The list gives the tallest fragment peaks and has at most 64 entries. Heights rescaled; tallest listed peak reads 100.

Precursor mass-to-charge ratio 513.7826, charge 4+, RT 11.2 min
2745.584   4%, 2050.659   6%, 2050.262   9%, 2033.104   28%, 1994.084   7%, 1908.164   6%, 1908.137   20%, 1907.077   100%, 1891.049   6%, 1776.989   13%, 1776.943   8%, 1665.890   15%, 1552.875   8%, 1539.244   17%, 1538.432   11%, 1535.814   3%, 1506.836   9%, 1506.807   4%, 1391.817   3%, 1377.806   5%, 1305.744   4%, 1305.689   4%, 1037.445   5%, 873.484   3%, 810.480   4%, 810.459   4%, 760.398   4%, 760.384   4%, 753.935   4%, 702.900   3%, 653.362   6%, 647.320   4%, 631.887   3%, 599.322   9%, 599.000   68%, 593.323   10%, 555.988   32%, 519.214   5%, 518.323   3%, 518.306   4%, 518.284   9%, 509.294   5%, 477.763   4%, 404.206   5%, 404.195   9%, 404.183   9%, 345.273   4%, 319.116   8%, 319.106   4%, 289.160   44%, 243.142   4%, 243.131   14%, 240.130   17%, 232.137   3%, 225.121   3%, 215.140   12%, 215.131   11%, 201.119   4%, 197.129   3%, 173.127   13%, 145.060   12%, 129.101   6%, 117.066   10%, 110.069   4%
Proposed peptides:
1) GSLELMVHRRLLKDDGRG (0.99)
Modifications: none
Elemental formula: C86H150N30O26S
Calculated mass: 2051.1058 Da
Precursor error: -2.2 ppm
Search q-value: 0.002
From protein: Lysosomal alpha-mannosidase (MAN2B1, O00754)
Residues: 807-824
Peak annotations: 110.069 = imm(H); 117.066 = a2; 145.060 = b2; 173.127 = SL-CO internal; 201.119 = SL internal; 215.140 = LE-CO internal; 225.121 = LE-H2O internal; 232.137 = y2; 240.130 = b3-H2O; 243.131 = LE internal; 289.160 = y3; 404.183 = y4; 477.763 = y16++++; 509.294 = precursor-H2O++++; 518.284 = y13+++; 519.214 = y5; 555.988 = y14+++; 593.323 = y10++; 599.000 = y15+++; 647.320 = y6; 653.362 = y11-NH3++; 702.900 = y12-NH3++; 760.398 = y7; 873.484 = y8; 1305.689 = y11-NH3; 1535.814 = y13-NH3; 1552.875 = y13; 1665.890 = y14; 1776.943 = y15-H2O; 1891.049 = y16-NH3

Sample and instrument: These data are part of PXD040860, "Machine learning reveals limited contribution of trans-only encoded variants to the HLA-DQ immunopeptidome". The origin of the sample is Homo sapiens. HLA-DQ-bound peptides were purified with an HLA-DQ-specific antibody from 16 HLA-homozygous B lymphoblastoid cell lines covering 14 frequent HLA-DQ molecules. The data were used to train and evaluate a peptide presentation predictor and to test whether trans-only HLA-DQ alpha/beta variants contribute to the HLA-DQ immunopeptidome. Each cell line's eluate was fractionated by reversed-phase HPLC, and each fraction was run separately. Protease digestion: not performed. The mass spectrometer was TripleTOF 5600.